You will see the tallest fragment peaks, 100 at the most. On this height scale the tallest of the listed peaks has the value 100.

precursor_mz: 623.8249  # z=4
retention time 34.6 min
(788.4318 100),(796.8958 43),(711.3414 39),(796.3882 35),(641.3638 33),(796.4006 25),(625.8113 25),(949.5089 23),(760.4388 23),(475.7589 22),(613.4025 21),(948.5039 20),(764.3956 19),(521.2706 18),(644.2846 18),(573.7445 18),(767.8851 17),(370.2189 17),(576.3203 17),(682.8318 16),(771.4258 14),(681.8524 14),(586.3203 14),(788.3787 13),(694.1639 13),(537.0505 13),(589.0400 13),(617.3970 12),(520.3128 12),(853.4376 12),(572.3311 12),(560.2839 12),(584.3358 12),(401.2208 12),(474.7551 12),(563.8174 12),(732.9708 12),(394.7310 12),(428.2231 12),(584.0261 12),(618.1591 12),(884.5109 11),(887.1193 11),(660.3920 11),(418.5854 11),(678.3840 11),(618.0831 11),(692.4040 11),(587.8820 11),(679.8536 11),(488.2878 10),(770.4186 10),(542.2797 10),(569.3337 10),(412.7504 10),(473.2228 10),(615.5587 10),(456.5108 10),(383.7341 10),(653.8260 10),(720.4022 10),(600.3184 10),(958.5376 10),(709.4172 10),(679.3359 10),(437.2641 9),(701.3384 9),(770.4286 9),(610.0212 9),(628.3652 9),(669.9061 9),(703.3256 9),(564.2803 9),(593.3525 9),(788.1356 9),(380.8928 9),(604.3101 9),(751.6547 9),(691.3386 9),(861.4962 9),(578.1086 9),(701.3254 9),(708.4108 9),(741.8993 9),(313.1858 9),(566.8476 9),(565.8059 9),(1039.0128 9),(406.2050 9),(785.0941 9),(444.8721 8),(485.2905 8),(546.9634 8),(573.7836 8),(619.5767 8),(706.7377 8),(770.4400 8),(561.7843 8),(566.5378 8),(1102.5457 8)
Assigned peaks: 521.2706 -> y4, 720.4022 -> y6 +AK, 948.5039 -> y8 +PM, 474.7551 -> y8 2+, 560.2839 -> y10 2+ +GN, 625.8113 -> y11 2+ +M, 682.8318 -> y12 2+ +N, 711.3414 -> y13 2+ +G, 767.8851 -> y14 2+ +L, 796.3882 -> y15 2+ +G, 584.3358 -> b6, 641.3638 -> b7 +G, 788.4318 -> b8 +F, 958.5376 -> b10 +IG, 1102.5457 -> y10-NH3, 770.4186 -> b8-H2O, 764.3956 -> b16-NH3 2+, 760.4388 -> a8, 619.5767 -> p-NH3 4+, 401.2208 -> int(PVGF), 542.2797 -> int(PMAKN), 796.8958 -> y15 2+ isotope, 949.5089 -> y8 isotope
Possible peptides:
1) ASKTPVGFIGLGNMGNPMAKNLM(ox)K	95%
Modified residues: oxidation on M23
Formula: C108H182N30O31S3
Theoretical neutral mass: 2491.2749 Da
Precursor error: -1.8 ppm
Share of listed intensity explained: 38%
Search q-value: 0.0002
Protein: 3-hydroxyisobutyrate dehydrogenase, mitochondrial (Hibadh, Q99L13)
Organism: Mus musculus
Observed mass: 2491.270 Da
Stretches of unproven order: A1-V6, G15-N16, P17-M18, A19-K20, N21-K24

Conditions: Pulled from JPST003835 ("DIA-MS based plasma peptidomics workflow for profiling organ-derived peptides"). Organism(s): Mus musculus. Recorded for this sample: material: liver; extract: endogenous peptide extract. A protease was not used on the sample before the peptides were measured. Instrument | timsTOF HT.